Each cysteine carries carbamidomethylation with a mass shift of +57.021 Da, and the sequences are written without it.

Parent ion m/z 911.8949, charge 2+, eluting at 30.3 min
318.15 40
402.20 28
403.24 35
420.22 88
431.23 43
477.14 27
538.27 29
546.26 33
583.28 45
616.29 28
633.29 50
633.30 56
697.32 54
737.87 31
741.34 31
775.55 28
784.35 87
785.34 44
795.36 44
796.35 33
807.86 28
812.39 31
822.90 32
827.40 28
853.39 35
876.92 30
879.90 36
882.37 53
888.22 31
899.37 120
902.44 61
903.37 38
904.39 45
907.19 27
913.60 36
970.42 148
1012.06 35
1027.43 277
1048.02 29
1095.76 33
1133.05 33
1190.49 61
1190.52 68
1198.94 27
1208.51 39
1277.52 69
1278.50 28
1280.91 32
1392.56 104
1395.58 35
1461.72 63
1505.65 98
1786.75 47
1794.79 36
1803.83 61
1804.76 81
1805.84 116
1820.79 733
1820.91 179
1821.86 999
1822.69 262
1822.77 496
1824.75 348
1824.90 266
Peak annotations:
318.15 → b3
402.20 → y4-H2O
403.24 → a4
420.22 → y4
431.23 → b4
546.26 → b5
583.28 → y5
633.29 → b6
697.32 → y6
784.35 → y7
796.35 → b7
853.39 → b8
899.37 → y8
903.37 → precursor-NH3 2+
970.42 → y9
1027.43 → y10
1190.49 → y11
1277.52 → y12
1392.56 → y13
1505.65 → y14
Plausible peptides:
- GM(+15.99)IIDSYGADSNYSGEK | 99%
Chemical formula: C76H115N19O31S
Calculated monoisotopic mass: 1821.7727 Da
Error: +1.4 ppm
Share of listed intensity explained: 24%
Cleavages seen: 11 of 16
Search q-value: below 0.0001
Neutral mass: 1821.775 Da
Stretches of unproven order: G1-I3, S14-K17

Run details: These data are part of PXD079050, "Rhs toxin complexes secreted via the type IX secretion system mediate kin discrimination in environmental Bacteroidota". Material from Chryseobacterium nematophagum was analysed. Conditions of this sample: material: culture supernatant (secreted proteins); time: overnight culture; extract: TCA precipitation. Digestion protease: trypsin. Mass spectrometer: timsTOF HT.